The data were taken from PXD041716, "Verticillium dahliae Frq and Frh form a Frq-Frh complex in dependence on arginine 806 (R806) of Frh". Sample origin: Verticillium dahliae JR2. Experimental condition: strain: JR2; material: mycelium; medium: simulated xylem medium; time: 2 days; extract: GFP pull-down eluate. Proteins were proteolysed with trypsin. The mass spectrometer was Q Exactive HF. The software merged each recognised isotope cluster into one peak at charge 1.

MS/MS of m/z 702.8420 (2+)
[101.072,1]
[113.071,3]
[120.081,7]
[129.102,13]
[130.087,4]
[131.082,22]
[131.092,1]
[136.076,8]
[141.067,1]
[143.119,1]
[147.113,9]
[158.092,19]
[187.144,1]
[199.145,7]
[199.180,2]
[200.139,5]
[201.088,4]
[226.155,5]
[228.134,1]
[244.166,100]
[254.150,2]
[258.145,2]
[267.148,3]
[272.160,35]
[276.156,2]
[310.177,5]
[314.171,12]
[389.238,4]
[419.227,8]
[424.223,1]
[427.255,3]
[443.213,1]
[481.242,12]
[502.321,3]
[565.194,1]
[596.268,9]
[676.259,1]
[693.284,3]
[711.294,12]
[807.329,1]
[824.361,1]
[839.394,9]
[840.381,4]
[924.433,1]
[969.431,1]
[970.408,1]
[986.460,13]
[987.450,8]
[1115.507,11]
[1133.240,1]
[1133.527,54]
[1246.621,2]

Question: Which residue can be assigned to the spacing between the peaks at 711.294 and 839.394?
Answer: The gap is 128.100, which matches lysine (K), residue mass 128.095.

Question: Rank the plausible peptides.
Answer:
1. (cam)-TIFFKDDGNYK - 85%

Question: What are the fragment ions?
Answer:
147.113 → y1
310.177 → y2
424.223 → y3
481.242 → y4
596.268 → y5
711.294 → y6
839.394 → y7
986.460 → y8
1133.527 → y9
1246.621 → y10
272.160 → b2
419.227 → b3
129.102 → y1-H2O
130.087 → y1-NH3
693.284 → y6-H2O
969.431 → y8-NH3
1115.507 → y9-H2O
254.150 → b2-H2O
131.082 → a1
244.166 → a2
120.081 → imm(F)
136.076 → imm(Y)

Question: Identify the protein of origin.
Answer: Green fluorescent protein (GFP, P42212, Aequorea victoria), residues 97 to 107.

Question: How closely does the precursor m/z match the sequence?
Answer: Calc. m/z 702.8433, error -1.9 ppm.